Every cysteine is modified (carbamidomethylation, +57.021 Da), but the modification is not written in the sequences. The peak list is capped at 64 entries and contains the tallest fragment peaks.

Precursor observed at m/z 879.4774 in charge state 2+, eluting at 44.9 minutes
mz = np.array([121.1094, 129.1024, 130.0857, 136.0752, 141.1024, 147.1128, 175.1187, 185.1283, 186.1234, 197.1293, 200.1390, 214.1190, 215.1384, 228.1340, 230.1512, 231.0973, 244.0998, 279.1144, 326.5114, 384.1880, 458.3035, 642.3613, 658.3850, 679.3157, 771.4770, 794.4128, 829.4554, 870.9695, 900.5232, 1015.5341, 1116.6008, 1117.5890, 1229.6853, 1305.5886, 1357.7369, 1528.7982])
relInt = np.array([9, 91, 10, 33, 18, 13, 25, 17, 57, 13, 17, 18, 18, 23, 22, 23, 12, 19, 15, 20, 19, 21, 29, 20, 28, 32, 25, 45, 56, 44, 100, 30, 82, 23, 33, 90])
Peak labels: 175.1187 = y1 +R; 458.3035 = y4 +GLL; 658.3850 = y6 +AE; 771.4770 = y7 +I; 900.5232 = y8 +E; 1015.5341 = y9 +D; 1116.6008 = y10 +T; 1229.6853 = y11 +L; 1357.7369 = y12 +Q; 1528.7982 = y14 +GN; 230.1512 = b2 +TK; 642.3613 = b6; 384.1880 = b4-NH3; 870.9695 = precursor-NH3^2; 185.1283 = internal IA; 186.1234 = internal KG; 197.1293 = internal LT-H2O; 215.1384 = internal LT
Possible sequences:
1. TKGNQLTDEIAEGLLR: very high
Modifications: none
Calculated mass: 1756.9319 Da
Precursor error: +4.7 ppm
Intensity explained: 63%
Bonds covered: 10 of 15
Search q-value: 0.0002
Protein match: Alcohol dehydrogenase, iron-dependent (ANACAC_01728, B0MDT5)

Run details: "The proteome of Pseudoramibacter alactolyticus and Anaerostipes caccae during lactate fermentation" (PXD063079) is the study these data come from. Species listed for the study: Anaerostipes caccae and Pseudoramibacter alactolyticus. Sample conditions: material: cells; time: mid-exponential phase. Proteins were proteolysed with trypsin. Instrument and fragmentation method: Q Exactive, HCD.